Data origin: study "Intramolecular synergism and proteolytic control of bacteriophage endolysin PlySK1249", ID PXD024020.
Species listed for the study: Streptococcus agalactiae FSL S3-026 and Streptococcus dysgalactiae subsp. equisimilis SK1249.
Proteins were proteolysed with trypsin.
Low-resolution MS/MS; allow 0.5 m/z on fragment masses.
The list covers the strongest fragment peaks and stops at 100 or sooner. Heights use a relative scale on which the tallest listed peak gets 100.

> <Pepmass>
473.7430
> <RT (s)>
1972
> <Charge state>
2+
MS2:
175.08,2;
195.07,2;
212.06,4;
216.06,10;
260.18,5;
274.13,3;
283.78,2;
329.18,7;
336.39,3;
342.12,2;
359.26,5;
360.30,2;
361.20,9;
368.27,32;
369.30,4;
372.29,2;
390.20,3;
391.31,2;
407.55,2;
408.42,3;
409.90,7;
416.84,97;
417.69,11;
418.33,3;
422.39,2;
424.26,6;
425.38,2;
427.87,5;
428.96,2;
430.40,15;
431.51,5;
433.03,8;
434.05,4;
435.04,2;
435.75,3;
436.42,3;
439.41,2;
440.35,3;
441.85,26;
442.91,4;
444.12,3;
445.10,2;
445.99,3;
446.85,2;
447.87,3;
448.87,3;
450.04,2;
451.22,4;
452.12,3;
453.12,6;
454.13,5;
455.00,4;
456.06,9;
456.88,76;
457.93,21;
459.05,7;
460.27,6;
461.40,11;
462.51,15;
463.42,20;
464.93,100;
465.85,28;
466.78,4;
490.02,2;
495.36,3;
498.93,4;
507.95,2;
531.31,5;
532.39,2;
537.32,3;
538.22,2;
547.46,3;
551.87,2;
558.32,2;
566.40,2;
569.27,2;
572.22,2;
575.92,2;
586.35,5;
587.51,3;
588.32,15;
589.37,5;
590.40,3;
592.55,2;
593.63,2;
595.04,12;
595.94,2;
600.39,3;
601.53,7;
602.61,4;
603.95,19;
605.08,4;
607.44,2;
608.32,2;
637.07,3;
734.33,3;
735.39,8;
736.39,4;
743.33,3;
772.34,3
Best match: NPM[Oxidation]GGISVR [0.99]
PTMs: oxidation on M3 | Formula: C38H67N13O13S | Mass error: +1.3 ppm | Residues the ladder does not order: G5-I6
What each peak is: 175.08 = y1, 274.13 = y2, 361.20 = y3, 531.31 = y5, 588.32 = y6, 735.39 = y7, 368.27 = y7²⁺, 416.84 = y8²⁺, 212.06 = b2, 586.35 = b6, 772.34 = b8, 195.07 = b2-NH3, 456.06 = b5-NH3, 569.27 = b6-NH3, 464.93 = parent-H2O²⁺, 532.39 = y5 M+1, 587.51 = b6 M+1, 589.37 = y6 M+1, 736.39 = y7 M+1